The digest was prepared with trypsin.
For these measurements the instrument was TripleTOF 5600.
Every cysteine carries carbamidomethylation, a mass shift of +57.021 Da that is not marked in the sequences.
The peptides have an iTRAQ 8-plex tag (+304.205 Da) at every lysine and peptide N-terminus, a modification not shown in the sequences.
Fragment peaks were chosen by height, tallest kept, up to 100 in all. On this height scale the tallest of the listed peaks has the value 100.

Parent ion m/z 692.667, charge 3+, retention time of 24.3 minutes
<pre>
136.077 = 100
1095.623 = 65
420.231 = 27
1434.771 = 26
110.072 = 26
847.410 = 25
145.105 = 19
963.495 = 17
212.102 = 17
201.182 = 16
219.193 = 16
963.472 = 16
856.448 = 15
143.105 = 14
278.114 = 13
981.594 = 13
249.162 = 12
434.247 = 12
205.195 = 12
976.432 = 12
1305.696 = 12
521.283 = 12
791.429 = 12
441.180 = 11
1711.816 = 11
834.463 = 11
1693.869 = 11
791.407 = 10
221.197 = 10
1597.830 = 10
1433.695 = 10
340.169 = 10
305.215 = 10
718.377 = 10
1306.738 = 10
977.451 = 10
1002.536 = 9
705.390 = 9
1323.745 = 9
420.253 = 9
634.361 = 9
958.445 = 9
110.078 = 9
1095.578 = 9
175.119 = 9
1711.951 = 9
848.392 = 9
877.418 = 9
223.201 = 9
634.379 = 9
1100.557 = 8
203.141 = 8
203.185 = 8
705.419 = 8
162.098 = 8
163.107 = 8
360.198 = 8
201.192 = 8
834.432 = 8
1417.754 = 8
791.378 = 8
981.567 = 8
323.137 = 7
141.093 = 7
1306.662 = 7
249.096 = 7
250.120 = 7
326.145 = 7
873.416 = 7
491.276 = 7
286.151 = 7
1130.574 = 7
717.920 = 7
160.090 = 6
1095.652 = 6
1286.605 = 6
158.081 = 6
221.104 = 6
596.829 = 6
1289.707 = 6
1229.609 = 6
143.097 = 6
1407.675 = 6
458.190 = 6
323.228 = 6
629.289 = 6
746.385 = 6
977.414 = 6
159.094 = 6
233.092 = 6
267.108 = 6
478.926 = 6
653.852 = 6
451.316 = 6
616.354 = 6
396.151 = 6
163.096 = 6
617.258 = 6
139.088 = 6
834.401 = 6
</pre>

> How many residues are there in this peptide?
Number of residues: 16.

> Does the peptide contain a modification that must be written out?
No reportable modification.

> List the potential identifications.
{"ESLAEEHEGLMGEGQR": "99%"}

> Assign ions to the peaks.
175.119 is y1, 360.198 is y3, 847.410 is y8, 434.247 is b1, 521.283 is b2, 634.379 is b3, 705.419 is b4, 834.463 is b5, 963.495 is b6, 1100.557 is b7, 1229.609 is b8, 1286.605 is b9, 286.151 is y2-NH3, 958.445 is y9-H2O, 616.354 is b3-H2O, 110.072 is immonium H, 305.215 is intact tag

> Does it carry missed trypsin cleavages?
None were missed.